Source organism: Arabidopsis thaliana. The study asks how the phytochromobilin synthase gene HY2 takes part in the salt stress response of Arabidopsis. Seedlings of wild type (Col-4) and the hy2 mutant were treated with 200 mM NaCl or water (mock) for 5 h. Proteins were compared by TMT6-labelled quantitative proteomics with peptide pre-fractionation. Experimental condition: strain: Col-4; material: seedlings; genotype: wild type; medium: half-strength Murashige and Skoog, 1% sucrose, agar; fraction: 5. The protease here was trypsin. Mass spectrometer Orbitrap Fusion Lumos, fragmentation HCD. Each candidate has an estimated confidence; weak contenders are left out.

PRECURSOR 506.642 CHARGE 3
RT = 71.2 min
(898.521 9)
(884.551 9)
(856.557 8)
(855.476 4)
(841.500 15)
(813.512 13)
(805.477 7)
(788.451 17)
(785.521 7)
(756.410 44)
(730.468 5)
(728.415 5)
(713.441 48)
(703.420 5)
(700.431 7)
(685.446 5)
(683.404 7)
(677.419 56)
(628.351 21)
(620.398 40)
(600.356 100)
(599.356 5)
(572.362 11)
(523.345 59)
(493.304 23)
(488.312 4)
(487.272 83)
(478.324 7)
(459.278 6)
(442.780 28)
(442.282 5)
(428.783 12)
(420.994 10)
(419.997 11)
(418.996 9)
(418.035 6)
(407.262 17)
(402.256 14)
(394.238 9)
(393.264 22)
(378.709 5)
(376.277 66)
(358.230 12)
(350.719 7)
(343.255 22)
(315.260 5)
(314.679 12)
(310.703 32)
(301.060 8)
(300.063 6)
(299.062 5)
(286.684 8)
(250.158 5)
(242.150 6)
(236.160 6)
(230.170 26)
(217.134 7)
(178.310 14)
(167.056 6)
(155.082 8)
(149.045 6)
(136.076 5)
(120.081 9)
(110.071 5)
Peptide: [TMT6plex]-QEILQGPFK[TMT6plex] (0.99)
Matched intensity: 58%
Measured neutral mass: 1516.904 Da
Order not shown by the fragments: none
Annotation:
imm(F): 120.081
internal GP: 155.082
whole tag: 230.170
internal LQ: 242.150
y3++: 310.703
b1+: 358.230
y1+: 376.277
a2+: 459.278
b2+: 487.272
y2+: 523.345
a3+: 572.362
b3+: 600.356
y3+: 620.398
y4+: 677.419
a4+: 685.446
b4+: 713.441
y5-NH3+: 788.451
y5+: 805.477
b5+: 841.500
b6+: 898.521